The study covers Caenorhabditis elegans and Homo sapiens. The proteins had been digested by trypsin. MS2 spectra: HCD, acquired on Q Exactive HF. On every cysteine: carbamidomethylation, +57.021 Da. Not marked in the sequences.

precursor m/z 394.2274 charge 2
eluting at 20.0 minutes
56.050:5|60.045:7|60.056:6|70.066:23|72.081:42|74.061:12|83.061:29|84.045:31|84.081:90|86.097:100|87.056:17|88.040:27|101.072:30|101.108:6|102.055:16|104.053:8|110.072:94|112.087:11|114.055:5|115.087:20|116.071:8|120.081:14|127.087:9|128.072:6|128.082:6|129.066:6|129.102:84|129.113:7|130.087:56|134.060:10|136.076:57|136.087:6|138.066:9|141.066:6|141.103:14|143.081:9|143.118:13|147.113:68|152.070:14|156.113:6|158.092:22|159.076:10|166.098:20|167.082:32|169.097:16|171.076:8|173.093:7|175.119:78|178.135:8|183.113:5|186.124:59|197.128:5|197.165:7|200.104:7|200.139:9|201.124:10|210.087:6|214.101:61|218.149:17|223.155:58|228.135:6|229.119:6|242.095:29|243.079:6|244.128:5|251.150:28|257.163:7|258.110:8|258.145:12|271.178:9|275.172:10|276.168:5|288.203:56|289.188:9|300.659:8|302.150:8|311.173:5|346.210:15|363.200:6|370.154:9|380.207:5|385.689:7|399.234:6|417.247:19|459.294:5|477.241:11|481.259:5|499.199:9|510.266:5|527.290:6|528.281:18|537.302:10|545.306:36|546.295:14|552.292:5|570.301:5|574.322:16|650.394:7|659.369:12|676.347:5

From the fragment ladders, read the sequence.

A neutral mass of 786.440 Da follows from the precursor at m/z 394.2274 with charge 2+.

y-ion series, C-terminus onward, starting at 19.018 (water plus a proton):
y1 147.113: +128.095 = K
y2 218.149: +71.036 = A
y3 289.188: +71.039 = A
y5 537.302: +248.114 = a gap that could be F + T
y6 650.394: +113.092 = L/I
Spacing between the final y ion and MH+: 137.05 = H

Reading from the N-terminal end, the b series starts at a proton (1.007):
b2 251.150: +250.143 = a gap that could be H + L/I
b 570.301: +319.151 = a gap that could be R + Y
Gap between the last b ion and the whole peptide (MH+, less water): 199.14 = a gap that could be A + K

From these steps alone: HL[248.114 Da]AAK. L is written for L/I.

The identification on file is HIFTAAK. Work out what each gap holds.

FT accounts for the 248.114 gap (calc. 248.116).
Calculated mass 786.439 Da; observed 786.440 Da.

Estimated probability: 98%
Peaks accounted for: {"imm(T)": 74.06, "imm(K-NH3)": 84.08, "imm(L/I)": 86.10, "imm(K)": 101.11, "imm(H)": 110.07, "imm(F)": 120.08, "y1-H2O": 129.10, "y1-NH3": 130.09, "y1": 147.11, "y2-H2O": 200.14, "y2-NH3": 201.12, "y2": 218.15, "a2": 223.16, "TAA internal": 244.13, "b2": 251.15, "y3-H2O": 271.18, "y3": 289.19, "b3-H2O": 380.21, "b4-H2O": 481.26, "y5": 537.30, "b5-H2O": 552.29, "b5": 570.30, "y6": 650.39}